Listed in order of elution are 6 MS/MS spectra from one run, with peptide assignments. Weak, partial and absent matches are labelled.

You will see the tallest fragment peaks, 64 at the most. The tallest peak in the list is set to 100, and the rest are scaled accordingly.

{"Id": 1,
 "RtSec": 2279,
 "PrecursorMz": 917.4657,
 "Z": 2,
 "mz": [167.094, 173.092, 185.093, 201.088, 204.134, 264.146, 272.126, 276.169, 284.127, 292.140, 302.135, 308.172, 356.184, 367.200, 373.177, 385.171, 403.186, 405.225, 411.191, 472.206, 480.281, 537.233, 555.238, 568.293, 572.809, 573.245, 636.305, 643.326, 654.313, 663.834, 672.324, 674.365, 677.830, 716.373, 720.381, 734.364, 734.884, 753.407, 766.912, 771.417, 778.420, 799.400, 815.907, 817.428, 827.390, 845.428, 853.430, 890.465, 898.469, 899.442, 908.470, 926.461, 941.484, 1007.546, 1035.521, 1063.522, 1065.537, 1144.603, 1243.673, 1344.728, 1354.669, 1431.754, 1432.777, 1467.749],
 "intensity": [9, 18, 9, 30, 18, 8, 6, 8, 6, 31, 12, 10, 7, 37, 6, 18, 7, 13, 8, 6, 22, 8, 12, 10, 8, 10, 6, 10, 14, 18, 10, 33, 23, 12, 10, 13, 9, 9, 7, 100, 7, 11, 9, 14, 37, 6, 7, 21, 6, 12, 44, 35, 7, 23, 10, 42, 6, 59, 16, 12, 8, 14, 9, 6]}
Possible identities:
#1 AETTSTVHVHPH[+57.0215]LYGK - probable
Ions assigned:
173.092,a2
201.088,b2
204.134,y2
264.146,int(PH[+57.0215]-CO)
284.127,b3-H2O
292.140,int(PH[+57.0215])
302.135,b3
308.172,int(H[+57.0215]L)
367.200,y3
385.171,b4-H2O
403.186,b4
405.225,int(PH[+57.0215]L)
472.206,b5-H2O
480.281,y4
568.293,int(PH[+57.0215]LY)
572.809,y9^2+
573.245,b6-H2O
672.324,b7-H2O
674.365,y5
677.830,b12^2+
716.373,y12^2+
734.364,b13^2+
766.912,y13^2+
771.417,y6
799.400,a8
815.907,b14^2+
817.428,y14^2+
827.390,b8
898.469,a9
908.470,y7
926.461,b9
1007.546,y8
1035.521,a10
1063.522,b10
1144.603,y9
1243.673,y10
1344.728,y11
1354.669,b12
1431.754,y12
1467.749,b13

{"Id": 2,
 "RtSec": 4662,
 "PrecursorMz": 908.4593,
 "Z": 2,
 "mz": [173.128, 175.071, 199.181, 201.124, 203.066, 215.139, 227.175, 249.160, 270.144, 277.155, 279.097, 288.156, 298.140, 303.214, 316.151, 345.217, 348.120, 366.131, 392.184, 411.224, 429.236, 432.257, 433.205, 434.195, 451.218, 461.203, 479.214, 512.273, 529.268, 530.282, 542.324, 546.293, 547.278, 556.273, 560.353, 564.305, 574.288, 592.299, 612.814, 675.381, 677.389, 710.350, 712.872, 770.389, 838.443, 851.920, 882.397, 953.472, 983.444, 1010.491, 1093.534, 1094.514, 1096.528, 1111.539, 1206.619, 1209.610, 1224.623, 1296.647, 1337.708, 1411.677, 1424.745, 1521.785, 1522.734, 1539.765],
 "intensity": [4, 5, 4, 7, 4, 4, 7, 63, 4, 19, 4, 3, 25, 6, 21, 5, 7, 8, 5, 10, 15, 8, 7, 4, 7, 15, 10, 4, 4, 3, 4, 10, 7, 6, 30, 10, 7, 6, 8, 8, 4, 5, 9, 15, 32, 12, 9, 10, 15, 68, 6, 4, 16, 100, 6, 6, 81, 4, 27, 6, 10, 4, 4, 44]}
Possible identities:
#1 LYN[+0.9840]SILTGDYDSAVRK - confident
Ions assigned:
173.128,int(SI-CO)
175.071,int(N[+0.9840]S-CO)
199.181,int(IL-CO)
201.124,int(SI)
203.066,int(N[+0.9840]S)
215.139,int(LT)
227.175,int(IL)
249.160,a2
277.155,b2
279.097,int(YN[+0.9840])
298.140,int(N[+0.9840]SI-H2O)
303.214,y2
316.151,int(N[+0.9840]SI)
348.120,int(YN[+0.9840]S-H2O)
366.131,int(YN[+0.9840]S)
392.184,b3
429.236,int(N[+0.9840]SIL)
451.218,a4
461.203,b4-H2O
479.214,b4
556.273,y10^2+
560.353,y5
564.305,a5
574.288,b5-H2O
592.299,b5
612.814,y11^2+
675.381,y6
712.872,y13^2+
770.389,y14^2+
838.443,y7
851.920,y15^2+
953.472,y8
1010.491,y9
1093.534,y10-H2O
1094.514,y10-NH3
1111.539,y10
1206.619,y11-H2O
1224.623,y11
1337.708,y12
1424.745,y13
1522.734,y14-NH3
1539.765,y14

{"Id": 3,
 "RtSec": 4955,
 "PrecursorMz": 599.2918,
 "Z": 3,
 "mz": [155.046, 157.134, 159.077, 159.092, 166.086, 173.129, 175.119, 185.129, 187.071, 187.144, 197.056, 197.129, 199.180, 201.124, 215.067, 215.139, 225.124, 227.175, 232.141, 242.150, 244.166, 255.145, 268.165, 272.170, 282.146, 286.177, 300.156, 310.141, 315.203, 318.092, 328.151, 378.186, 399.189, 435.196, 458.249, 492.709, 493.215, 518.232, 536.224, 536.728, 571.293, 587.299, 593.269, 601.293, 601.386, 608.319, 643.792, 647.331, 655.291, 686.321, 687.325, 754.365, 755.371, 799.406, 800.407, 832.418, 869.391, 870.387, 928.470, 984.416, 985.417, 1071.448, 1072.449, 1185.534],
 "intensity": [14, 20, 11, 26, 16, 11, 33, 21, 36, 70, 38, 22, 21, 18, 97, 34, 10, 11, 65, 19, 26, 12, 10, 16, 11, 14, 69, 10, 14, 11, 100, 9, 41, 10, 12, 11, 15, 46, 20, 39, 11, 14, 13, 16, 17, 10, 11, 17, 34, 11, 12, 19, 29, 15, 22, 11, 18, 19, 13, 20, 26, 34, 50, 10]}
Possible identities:
#1 [+42.0106]-DGLALTLSNDVHGNDGR - probable
Ions assigned:
157.134,int(LA-CO)
173.129,int(LS-CO)
175.119,y1
185.129,int(LA)
187.071,a2
187.144,int(LT-CO)
197.056,b2-H2O
197.129,int(LT-H2O)
201.124,int(LS)
215.067,b2
215.139,int(LT)
232.141,y2
242.150,int(GLA)
268.165,int(ALT-H2O)
286.177,int(ALT)
300.156,a3
310.141,b3-H2O
328.151,b3
399.189,b4
435.196,y8^2+
518.232,y5
655.291,y6
754.365,y7
869.391,y8
870.387,y8 M+1

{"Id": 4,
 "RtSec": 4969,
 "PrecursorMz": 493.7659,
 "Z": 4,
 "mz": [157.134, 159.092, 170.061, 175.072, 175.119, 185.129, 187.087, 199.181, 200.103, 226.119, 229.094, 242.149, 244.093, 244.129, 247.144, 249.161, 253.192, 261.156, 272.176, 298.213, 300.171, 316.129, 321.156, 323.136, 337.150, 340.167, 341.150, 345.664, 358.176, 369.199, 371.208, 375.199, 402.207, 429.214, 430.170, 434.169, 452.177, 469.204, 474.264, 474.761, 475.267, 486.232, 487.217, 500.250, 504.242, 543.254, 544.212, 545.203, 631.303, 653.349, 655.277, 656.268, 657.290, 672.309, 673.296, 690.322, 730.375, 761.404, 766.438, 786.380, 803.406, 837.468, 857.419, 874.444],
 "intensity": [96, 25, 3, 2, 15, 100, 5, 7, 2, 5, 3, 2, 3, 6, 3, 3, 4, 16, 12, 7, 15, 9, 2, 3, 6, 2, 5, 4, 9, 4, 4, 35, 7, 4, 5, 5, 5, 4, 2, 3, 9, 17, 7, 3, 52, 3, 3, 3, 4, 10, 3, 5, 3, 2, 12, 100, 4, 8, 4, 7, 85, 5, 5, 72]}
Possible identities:
#1 DSTKAQVYIQAIGNLGHR as its M+1 isotope - likely
Ions assigned:
175.072,a2
175.119,y1
369.199,y3
474.761,y9-NH3^2+
475.267,y9-NH3^2+ M+1
631.303,b6
653.349,y6
730.375,b7
766.438,y7
837.468,y8

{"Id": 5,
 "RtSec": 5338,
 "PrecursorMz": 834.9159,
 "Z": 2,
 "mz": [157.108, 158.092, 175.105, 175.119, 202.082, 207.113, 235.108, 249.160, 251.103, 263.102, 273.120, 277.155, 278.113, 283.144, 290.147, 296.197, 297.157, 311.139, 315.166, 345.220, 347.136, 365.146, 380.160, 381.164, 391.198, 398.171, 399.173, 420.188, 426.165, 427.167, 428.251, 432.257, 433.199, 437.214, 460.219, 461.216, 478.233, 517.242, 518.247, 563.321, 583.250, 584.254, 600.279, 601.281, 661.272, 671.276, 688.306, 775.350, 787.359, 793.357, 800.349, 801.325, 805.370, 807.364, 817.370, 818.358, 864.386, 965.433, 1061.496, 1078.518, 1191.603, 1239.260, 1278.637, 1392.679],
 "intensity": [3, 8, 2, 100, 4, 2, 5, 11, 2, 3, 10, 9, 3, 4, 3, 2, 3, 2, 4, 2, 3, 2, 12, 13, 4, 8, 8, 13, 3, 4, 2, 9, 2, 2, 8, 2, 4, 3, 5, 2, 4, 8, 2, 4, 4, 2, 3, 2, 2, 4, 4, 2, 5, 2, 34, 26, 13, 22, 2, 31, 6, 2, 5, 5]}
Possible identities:
#1 LYNSILTGD[-18.0106]YDSAVR - possible
#2 LYNSILTGDYD[-18.0106]SAVR - possible
Ions assigned for the first candidate:
157.108,y1-H2O
158.092,y1-NH3
175.119,y1
202.082,int(NS)
249.160,a2
277.155,b2
278.113,int(YN)
297.157,int(NSI-H2O)
315.166,int(NSI)
347.136,int(YNS-H2O)
365.146,int(YNS)
391.198,b3
428.251,int(NSIL)
432.257,y4
460.219,b4-H2O
478.233,b4
807.364,y7
864.386,y8
965.433,y9
1061.496,y10-NH3
1078.518,y10
1191.603,y11
1278.637,y12
1392.679,y13

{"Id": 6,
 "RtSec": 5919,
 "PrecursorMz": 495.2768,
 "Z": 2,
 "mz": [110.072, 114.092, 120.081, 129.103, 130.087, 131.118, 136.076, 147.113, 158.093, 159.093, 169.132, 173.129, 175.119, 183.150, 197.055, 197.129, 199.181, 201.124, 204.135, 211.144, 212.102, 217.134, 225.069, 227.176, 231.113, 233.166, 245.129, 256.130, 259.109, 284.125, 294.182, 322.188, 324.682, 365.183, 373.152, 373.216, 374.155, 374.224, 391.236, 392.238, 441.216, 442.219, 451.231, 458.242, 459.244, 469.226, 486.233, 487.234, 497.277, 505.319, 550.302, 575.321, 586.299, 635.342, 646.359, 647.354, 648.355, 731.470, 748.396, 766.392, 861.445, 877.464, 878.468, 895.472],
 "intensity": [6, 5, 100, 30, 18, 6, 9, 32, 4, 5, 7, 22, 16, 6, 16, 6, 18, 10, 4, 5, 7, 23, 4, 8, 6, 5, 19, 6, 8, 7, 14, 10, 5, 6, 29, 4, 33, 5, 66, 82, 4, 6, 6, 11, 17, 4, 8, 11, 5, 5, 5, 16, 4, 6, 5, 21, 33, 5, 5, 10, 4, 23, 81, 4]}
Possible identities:
#1 LQFN[-17.0265]IPFK - possible
#2 LQ[-17.0265]FNIPFK - unlikely
Ions assigned for the first candidate:
120.081,F immonium
129.103,y1-H2O
130.087,y1-NH3
147.113,y1
294.182,y2
373.152,int(QFN[-17.0265])
391.236,y3
458.242,a4
486.233,b4
748.396,y6

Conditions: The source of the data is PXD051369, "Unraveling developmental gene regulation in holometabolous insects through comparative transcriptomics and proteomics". The sample was taken from Bombyx mori. Sample conditions: material: whole animal; time: egg, freshly laid (white); stage: egg. Cleaved with trypsin. Setup: Orbitrap Exploris 480, HCD.